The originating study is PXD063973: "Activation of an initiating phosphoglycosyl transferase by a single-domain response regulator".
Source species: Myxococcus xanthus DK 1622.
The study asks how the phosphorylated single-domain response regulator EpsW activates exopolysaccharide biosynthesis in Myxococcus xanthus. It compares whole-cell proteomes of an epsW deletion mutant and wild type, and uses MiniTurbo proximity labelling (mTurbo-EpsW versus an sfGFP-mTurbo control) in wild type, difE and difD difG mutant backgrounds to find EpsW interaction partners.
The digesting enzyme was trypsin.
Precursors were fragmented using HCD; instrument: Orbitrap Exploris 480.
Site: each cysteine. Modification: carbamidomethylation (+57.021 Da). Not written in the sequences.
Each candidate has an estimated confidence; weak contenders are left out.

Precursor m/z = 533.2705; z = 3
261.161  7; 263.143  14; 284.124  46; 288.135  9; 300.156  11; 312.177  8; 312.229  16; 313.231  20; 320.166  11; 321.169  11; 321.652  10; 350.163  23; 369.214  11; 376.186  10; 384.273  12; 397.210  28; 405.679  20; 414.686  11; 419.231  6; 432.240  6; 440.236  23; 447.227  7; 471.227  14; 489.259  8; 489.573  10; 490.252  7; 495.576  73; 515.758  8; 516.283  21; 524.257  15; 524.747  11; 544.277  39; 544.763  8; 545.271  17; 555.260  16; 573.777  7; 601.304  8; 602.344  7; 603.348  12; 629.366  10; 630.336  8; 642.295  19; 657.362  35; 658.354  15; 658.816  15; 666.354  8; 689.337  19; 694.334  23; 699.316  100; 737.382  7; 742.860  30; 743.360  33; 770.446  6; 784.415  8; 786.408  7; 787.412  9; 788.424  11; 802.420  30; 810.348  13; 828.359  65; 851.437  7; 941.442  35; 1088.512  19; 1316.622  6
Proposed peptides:
#1 IPADLFLEGSDQHR (almost certain, 99%)
Formula: C70H108N20O23
Mass error: +0.0 ppm
Explained intensity: 69%
Protein: Isoleucine--tRNA ligase (ileS, Q1DFE1)
Taxon: Myxococcus xanthus
Precursor neutral mass: 1596.790 Da
Residues the ladder does not order: H13-R14
Peaks accounted for: y2 at 312.177, y3 at 440.236, y4 at 555.260, y5 at 642.295, y5++ at 321.652, y6 at 699.316, y6++ at 350.163, y7 at 828.359, y7++ at 414.686, y8 at 941.442, y8++ at 471.227, y9 at 1088.512, y9++ at 544.763, y10++ at 601.304, y11 at 1316.622, y11++ at 658.816, y12++ at 694.334, y13++ at 742.860, y13+++ at 495.576, b4 at 397.210, b6 at 657.362, b7 at 770.446, y7-H2O at 810.348, y7-H2O++ at 405.679, a4 at 369.214, a6 at 629.366, internal LF at 261.161, internal PAD at 284.124, internal ADL at 300.156, internal DLF at 376.186, internal ADLF at 447.227, internal PADLF at 544.277, y13++ isotope at 743.360